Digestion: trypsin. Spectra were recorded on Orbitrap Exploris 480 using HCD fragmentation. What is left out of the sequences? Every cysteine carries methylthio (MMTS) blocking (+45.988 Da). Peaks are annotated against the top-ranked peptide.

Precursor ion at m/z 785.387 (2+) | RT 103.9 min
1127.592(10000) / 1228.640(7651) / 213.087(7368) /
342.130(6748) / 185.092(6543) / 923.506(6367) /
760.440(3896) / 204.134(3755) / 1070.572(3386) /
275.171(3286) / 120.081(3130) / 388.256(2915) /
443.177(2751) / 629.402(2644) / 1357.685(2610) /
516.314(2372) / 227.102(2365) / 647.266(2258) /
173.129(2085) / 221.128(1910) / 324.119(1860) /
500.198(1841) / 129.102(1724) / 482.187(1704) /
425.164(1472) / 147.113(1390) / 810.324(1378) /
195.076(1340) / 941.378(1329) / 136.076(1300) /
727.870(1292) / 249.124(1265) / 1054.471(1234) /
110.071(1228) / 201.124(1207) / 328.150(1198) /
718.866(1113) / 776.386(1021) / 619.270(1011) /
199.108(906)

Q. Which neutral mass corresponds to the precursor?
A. The expression (m/z − 1.00728) × 2 evaluates to 1568.759 Da.

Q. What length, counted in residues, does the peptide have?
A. It contains 14 residues.

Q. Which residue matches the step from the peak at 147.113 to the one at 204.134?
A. It works out to 57.021, which fits glycine (G) (residue mass 57.021).

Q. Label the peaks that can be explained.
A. {"120.081": "F immonium", "129.102": "y1-H2O", "136.076": "Y immonium", "147.113": "y1", "185.092": "a2", "195.076": "b2-H2O", "199.108": "internal-PE-CO", "204.134": "y2", "213.087": "b2", "227.102": "internal-PE", "275.171": "y3", "324.119": "b3-H2O", "328.150": "internal-PET", "342.130": "b3", "388.256": "y4", "425.164": "b4-H2O", "443.177": "b4", "482.187": "b5-H2O", "500.198": "b5", "516.314": "y5", "619.270": "a6", "629.402": "y6", "647.266": "b6", "718.866": "y13-H2O++", "727.870": "y13++", "760.440": "y7", "776.386": "precursor-H2O++", "810.324": "b7", "923.506": "y8", "941.378": "b8", "1070.572": "y9", "1127.592": "y10", "1228.640": "y11", "1357.685": "y12"}

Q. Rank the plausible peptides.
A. DPETGFYMLQLAGK
Est. probability: 99%
Also possible: none

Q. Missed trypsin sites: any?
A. No.